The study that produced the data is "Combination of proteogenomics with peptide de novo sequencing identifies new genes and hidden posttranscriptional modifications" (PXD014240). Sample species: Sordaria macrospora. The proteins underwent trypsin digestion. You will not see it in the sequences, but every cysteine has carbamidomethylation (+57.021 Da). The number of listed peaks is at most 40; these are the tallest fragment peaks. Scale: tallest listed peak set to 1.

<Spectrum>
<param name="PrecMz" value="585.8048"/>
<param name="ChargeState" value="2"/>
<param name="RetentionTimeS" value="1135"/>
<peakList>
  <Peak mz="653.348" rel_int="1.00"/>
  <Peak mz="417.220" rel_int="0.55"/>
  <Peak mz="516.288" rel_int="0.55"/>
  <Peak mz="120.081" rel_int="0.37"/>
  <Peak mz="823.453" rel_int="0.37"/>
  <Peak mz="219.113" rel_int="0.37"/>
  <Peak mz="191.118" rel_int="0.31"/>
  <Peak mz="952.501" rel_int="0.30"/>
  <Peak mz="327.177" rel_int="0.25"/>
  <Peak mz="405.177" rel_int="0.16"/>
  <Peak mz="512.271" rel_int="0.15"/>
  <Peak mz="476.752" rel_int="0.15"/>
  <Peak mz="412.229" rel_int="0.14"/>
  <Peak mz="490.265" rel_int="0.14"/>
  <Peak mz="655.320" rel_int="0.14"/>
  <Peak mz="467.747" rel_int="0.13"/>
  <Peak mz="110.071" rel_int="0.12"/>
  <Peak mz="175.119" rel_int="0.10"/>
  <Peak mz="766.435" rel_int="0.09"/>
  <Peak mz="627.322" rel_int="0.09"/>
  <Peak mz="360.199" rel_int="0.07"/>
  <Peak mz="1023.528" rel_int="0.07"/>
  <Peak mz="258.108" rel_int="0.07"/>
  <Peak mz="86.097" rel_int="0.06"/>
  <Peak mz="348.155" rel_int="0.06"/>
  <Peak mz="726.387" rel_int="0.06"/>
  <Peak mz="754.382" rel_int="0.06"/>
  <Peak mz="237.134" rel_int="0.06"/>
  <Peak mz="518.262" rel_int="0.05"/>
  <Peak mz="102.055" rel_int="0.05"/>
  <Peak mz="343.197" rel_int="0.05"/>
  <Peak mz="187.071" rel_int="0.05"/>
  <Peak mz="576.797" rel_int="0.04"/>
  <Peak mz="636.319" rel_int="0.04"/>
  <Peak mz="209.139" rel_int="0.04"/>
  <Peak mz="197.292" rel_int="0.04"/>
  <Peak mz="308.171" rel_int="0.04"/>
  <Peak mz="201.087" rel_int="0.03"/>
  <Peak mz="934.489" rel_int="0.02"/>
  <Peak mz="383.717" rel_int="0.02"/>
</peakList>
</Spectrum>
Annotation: 86.097: immonium L/I; 102.055: immonium E; 110.071: immonium H; 120.081: immonium F; 175.119: y1; 187.071: internal-EG; 191.118: a2; 201.087: internal-AE; 209.139: internal-HV-CO; 219.113: b2; 237.134: internal-HV; 258.108: internal-AEG; 308.171: internal-GIH; 327.177: y6²⁺; 348.155: b3; 360.199: y3; 383.717: y7²⁺; 405.177: b4; 412.229: y8²⁺; 417.220: y4; 467.747: y9-H2O²⁺; 476.752: y9²⁺; 490.265: a5; 512.271: y10²⁺; 516.288: y5; 518.262: b5; 576.797: precursor-H2O²⁺; 627.322: a6; 636.319: y6-NH3; 653.348: y6; 655.320: b6; 754.382: b7; 766.435: y7; 823.453: y8; 934.489: y9-H2O; 952.501: y9; 1023.528: y10
Ranking: {"FAEGIHVGGQR": "99%"}
Mods: none | Elemental formula: C51H79N17O15 | Theoretical neutral mass: 1169.5942 Da | Precursor mass error: +0.8 ppm | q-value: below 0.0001 | Protein's organism: Sordaria macrospora | Termini: one end was not made by the enzyme | Residues the ladder does not order: G9-Q10